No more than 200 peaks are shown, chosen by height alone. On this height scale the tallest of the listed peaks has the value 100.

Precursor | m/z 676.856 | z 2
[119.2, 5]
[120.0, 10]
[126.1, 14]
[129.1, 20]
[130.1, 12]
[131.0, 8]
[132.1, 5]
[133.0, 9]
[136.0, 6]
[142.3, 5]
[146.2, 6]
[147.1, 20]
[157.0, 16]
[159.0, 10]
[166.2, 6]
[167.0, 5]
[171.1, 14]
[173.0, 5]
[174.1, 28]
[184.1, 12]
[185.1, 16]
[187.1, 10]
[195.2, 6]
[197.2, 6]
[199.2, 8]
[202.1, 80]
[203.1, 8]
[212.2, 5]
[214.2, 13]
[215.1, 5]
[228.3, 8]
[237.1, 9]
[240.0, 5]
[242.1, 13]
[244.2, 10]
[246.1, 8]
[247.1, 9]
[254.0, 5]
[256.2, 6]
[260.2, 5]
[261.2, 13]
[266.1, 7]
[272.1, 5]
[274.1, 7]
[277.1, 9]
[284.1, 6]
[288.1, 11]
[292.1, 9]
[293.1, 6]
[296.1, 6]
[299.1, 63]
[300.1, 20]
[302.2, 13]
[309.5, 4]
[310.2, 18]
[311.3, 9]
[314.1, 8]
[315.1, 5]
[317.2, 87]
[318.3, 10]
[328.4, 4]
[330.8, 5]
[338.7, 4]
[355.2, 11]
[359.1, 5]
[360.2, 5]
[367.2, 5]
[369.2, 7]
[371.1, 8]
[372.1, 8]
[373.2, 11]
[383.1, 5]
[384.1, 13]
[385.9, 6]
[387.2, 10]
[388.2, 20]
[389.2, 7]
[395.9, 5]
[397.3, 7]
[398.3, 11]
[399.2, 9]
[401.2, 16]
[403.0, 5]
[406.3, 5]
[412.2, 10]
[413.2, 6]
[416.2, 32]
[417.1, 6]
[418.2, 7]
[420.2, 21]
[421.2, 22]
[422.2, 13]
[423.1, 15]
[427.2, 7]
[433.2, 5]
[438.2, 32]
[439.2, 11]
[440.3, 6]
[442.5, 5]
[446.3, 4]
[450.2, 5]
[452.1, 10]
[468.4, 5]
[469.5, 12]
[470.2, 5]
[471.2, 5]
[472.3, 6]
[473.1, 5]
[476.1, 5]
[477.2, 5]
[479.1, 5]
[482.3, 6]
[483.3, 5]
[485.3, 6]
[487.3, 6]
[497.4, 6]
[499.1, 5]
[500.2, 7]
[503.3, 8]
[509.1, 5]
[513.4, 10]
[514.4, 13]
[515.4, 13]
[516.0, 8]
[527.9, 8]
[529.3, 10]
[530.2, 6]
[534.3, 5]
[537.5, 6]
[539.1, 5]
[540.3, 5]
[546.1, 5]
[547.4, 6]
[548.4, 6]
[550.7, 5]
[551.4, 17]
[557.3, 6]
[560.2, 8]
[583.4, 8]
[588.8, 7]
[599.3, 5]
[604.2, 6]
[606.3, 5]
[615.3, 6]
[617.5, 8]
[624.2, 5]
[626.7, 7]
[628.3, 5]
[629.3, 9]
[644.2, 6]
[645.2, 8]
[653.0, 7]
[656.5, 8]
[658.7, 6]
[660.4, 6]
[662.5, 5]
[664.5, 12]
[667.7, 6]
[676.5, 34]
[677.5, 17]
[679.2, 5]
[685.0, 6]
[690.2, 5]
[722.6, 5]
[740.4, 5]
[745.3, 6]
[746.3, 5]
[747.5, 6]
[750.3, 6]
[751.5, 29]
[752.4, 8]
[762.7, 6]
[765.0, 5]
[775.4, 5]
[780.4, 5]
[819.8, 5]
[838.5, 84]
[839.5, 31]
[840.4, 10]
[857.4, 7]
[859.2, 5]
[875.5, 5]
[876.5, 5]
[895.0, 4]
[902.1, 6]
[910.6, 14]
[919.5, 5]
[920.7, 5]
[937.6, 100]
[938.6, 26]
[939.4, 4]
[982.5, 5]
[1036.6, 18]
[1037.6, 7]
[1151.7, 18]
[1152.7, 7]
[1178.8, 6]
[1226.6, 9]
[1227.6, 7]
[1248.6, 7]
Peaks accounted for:
147.1 → y1+ +K
310.2 → y2+ +Y
438.2 → y3+ +Q
551.4 → y4+ +I
664.5 → y5+ +L
751.5 → y6+ +S
838.5 → y7+ +S
937.6 → y8+ +V
469.5 → y8++
1036.6 → y9+ +V
1151.7 → y10+ +D
202.1 → b2+ +NS
317.2 → b3+ +D
416.2 → b4+ +V
129.1 → y1-H2O+
292.1 → y2-H2O+
534.3 → y4-NH3+
184.1 → b2-H2O+
185.1 → b2-NH3+
299.1 → b3-H2O+
398.3 → b4-H2O+
174.1 → a2+
388.2 → a4+
487.3 → a5+
417.1 → b4+ isotope
439.2 → y3+ isotope
752.4 → y6+ isotope
839.5 → y7+ isotope
938.6 → y8+ isotope
1037.6 → y9+ isotope
1152.7 → y10+ isotope
Proposed peptides:
1. NSDVVSSLIQYK 0.99
PTMs: none
Theoretical neutral mass: 1351.6983 Da
Bonds covered: 10 of 11
Source protein: Division initiation protein (Ccel_0569, B8I726)
Protein positions: 194-205
Residues the ladder does not order: N1-S2

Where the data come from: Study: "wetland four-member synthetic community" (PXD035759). Conditions of this sample: organism: Ruminiclostridium cellulolyticum + Desulfovibrio vulgaris + Methanospirillum hungatei + Methanosaeta concilii; strain: H10 + Hildenborough + JF-1 + GP6; material: cells (quad-culture cell pellet); medium: modified VM medium with 10 g/L cellulose. Cleaved with trypsin. Instrument: LTQ Orbitrap Elite; fragmentation: HCD. Low-resolution MS/MS; allow 0.5 m/z on fragment masses.